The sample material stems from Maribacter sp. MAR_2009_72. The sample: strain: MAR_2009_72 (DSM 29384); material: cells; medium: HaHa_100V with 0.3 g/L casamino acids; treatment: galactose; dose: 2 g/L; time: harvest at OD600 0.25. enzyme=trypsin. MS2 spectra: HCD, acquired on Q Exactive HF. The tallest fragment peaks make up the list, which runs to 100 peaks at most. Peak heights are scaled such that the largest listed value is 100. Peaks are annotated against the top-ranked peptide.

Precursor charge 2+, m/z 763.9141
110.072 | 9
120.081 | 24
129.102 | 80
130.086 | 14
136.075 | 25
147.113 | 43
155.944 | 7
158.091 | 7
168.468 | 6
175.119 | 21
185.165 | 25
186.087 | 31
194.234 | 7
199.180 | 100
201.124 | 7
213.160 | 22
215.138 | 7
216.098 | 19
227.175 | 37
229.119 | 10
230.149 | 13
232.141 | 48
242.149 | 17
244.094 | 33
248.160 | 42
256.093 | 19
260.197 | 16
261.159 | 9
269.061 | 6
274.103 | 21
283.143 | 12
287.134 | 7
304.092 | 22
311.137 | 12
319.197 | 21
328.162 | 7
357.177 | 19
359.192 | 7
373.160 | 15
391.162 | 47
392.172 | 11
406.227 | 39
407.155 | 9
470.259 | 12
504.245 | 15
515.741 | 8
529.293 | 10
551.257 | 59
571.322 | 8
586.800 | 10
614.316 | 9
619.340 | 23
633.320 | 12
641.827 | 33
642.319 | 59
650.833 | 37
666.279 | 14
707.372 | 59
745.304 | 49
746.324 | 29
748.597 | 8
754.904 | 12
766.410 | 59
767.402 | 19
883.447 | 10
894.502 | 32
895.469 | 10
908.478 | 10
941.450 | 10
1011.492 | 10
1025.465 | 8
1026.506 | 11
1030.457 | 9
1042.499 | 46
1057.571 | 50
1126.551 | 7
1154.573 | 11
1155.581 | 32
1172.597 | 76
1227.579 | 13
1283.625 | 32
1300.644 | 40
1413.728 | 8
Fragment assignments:
y1	147.113
y2	248.160
y3	319.197
y4	406.227
y6	619.340
y7	766.410
y8	894.502
y9	1057.571
y9^2	529.293
y10	1172.597
y10^2	586.800
y11	1300.644
y11^2	650.833
y12	1413.728
y12^2	707.372
b2	227.175
b4	470.259
b5	633.320
b7	908.478
y1-H2O	129.102
y1-NH3	130.086
y2-H2O	230.149
y10-H2O	1154.573
y10-NH3	1155.581
y11-NH3	1283.625
y11-H2O^2	641.827
y11-NH3^2	642.319
a2	199.180
prec-H2O^2	754.904
int(QD-CO)	216.098
int(LQ)	242.149
int(QD)	244.094
int(LQD)	357.177
int(VSAT)	359.192
int(QDY)	407.155
imm F	120.081
imm Y	136.075
Top hit: ILQDYKFNVSATK (high)
Elemental formula: C70H111N17O21 | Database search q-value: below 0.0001 | Neutral mass: 1525.814 Da